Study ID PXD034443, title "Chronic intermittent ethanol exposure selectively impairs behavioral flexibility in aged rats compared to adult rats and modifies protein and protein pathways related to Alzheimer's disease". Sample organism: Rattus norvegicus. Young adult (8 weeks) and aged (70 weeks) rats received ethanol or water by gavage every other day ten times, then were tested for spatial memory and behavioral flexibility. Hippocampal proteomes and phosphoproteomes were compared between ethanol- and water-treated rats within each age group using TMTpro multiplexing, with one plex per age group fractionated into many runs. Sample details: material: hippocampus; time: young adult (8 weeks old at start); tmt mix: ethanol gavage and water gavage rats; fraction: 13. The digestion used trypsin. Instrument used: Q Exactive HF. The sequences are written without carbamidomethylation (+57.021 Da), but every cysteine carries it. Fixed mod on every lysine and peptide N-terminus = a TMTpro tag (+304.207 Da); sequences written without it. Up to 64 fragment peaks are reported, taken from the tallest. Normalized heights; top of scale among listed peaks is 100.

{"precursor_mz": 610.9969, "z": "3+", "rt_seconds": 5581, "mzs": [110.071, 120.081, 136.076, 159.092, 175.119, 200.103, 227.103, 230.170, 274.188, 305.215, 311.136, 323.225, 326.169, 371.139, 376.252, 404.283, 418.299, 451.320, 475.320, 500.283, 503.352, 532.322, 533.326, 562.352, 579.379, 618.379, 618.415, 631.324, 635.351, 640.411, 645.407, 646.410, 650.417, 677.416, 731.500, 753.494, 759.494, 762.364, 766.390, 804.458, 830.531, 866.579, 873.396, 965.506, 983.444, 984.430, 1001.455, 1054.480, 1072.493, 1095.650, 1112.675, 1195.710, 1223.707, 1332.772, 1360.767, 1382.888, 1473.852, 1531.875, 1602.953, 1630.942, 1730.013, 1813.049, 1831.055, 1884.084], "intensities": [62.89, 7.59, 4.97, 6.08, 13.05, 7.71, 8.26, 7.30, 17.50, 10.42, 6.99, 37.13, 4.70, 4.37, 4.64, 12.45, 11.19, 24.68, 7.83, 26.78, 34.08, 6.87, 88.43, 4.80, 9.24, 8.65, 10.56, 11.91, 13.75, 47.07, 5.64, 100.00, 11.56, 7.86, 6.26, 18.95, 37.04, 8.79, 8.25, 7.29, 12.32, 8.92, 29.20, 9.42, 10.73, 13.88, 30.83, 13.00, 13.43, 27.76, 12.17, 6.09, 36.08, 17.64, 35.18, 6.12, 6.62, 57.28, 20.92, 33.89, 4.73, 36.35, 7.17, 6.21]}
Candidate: LDLIAQQ(-nh3)MMPEVR
Confidence: toss-up, 50%
Could also be: LDLIAQ(-nh3)QMMPEVR [long shot, 25%]; anything else [long shot, 25%]
The site of the modification is ambiguous.
Peak annotations, assuming the first:
| m/z | ion |
|---|---|
| 175.12 | y1 |
| 274.19 | y2 |
| 305.22 | cleaved tag |
| 311.14 | int. AQQ(-nh3) |
| 326.17 | int. PEV |
| 371.14 | int. QQ(-nh3)M |
| 418.30 | b1 |
| 500.28 | y4 |
| 533.33 | b2 |
| 618.42 | a3 |
| 631.32 | y5 |
| 646.41 | b3 |
| 731.50 | a4 |
| 759.49 | b4 |
| 762.36 | y6 |
| 830.53 | b5 |
| 873.40 | y7 |
| 983.44 | y8-H2O |
| 984.43 | y8-NH3 |
| 1001.46 | y8 |
| 1054.48 | y9-H2O |
| 1072.49 | y9 |